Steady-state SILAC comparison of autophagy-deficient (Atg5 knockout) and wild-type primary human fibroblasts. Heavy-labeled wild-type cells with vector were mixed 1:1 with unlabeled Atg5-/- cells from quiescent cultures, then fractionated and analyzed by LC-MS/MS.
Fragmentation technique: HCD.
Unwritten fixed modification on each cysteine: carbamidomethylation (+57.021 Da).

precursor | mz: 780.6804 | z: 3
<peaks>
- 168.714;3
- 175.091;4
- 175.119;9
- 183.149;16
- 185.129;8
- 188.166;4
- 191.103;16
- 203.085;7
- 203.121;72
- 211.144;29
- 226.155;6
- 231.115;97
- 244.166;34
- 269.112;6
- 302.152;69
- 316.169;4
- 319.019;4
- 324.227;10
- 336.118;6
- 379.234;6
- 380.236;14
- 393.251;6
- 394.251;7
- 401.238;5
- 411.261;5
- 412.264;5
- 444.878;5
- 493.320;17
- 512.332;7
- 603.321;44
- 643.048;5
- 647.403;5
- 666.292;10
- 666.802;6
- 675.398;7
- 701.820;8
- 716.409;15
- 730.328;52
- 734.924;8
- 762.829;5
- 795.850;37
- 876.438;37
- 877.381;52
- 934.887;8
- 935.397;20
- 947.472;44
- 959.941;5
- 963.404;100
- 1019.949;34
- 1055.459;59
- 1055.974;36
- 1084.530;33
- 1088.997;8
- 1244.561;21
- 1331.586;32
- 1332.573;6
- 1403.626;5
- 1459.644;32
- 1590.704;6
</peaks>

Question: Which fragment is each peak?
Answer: y1 at 175.119 | y6 at 603.321 | y7 at 716.409 | y8 at 876.438 | y9 at 947.472 | y10 at 1084.530 | y11 at 1244.561 | y12 at 1331.586 | y12 2+ at 666.292 | y13 2+ at 701.820 | y14 at 1459.644 | y14 2+ at 730.328 | y15 at 1590.704 | y15 2+ at 795.850 | y16 2+ at 877.381 | y17 2+ at 934.887 | y18 2+ at 963.404 | y19 2+ at 1019.949 | y20 2+ at 1055.459 | b2 at 231.115 | b3 at 302.152 | a2 at 203.121 | int MA-CO at 175.091 | int AL at 185.129 | int MA at 203.085 | int MAL at 316.169 | int GDY at 336.118

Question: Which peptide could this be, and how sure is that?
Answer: VMALGDYMGASCHACIGGTNVR, very strong, 99%

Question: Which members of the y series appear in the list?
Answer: y1, y6, y7, y8, y9, y10, y11, y12, y13, y14, y15, y16, y17, y18, y19 and y20.

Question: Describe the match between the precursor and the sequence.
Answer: The m/z calculates to 780.6832, so the error is -3.6 ppm.

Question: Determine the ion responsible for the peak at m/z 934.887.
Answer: The signal at m/z 934.887 is annotated y17 2+: the last 17 residues (DYMGASCHACIGGTNVR), charge 2+.

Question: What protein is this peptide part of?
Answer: Eukaryotic initiation factor 4A-I (EIF4A1, P60842), residues 120 to 141.